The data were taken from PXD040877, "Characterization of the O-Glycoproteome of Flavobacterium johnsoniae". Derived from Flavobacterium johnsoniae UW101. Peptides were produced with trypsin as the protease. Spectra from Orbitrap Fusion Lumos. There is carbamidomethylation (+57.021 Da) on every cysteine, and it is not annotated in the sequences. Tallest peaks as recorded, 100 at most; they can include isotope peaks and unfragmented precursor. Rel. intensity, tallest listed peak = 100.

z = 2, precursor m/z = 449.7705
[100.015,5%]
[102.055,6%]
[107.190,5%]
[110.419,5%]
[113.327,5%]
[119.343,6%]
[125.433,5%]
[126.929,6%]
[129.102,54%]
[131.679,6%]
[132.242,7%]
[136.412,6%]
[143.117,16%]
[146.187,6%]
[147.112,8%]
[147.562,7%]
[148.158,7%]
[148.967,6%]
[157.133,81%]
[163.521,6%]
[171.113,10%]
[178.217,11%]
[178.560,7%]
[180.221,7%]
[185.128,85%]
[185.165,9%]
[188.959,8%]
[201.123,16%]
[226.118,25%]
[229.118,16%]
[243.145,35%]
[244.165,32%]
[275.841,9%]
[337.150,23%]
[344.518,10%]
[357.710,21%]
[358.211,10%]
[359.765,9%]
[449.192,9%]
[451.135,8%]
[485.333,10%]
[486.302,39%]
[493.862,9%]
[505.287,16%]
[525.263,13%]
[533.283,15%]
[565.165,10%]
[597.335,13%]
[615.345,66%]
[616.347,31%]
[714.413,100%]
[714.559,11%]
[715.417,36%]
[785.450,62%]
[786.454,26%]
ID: LAVENKPK (confidence 99%)
Chemical formula: C40H71N11O12
Calculated mass: 897.5284 Da
Precursor error: -2.1 ppm
Matched intensity: 72%
Cleavages seen: 6 of 7
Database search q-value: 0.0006
Ion assignments:
| m/z | ion |
|---|---|
| 714.413 | y6 |
| 185.128 | b2 |
| 157.133 | a2 |
| 615.345 | y5 |
| 785.450 | y7 |
| 129.102 | y1-H2O |
| 486.302 | y4 |
| 715.417 | y6 13C |
| 243.145 | int. NK |
| 244.165 | y2 |
| 616.347 | y5 13C |
| 786.454 | y7 13C |
| 357.710 | y6^2 |
| 201.123 | int. VE-CO |
| 143.117 | int. AV-CO |
| 229.118 | int. VE |
| 597.335 | y5-H2O |
| 358.211 | y6^2 13C |
| 171.113 | int. AV |
| 147.112 | y1 |
| 102.055 | immonium E |